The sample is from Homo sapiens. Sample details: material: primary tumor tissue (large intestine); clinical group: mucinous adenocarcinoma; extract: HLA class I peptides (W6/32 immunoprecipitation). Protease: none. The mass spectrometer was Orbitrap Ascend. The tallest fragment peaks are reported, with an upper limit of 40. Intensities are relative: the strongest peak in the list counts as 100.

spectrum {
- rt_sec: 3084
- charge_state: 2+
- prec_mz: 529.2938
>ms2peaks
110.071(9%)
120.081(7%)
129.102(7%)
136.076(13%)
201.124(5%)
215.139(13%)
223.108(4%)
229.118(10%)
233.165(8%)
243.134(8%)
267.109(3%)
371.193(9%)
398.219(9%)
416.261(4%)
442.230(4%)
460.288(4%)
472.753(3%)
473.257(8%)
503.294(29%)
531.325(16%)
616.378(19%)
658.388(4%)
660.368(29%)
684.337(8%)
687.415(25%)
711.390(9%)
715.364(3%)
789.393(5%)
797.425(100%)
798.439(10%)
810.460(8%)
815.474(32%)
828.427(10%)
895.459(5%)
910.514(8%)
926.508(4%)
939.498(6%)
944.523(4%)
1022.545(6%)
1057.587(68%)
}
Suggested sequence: FLHEATARL (99%)
Elemental formula: C48H76N14O13
Precursor error: +1.3 ppm
Protein's organism: Homo sapiens
Matched peaks: 110.071: H immonium, 120.081: F immonium, 233.165: a2, 398.219: b3, 460.288: y4, 531.325: y5, 660.368: y6, 797.425: y7, 910.514: y8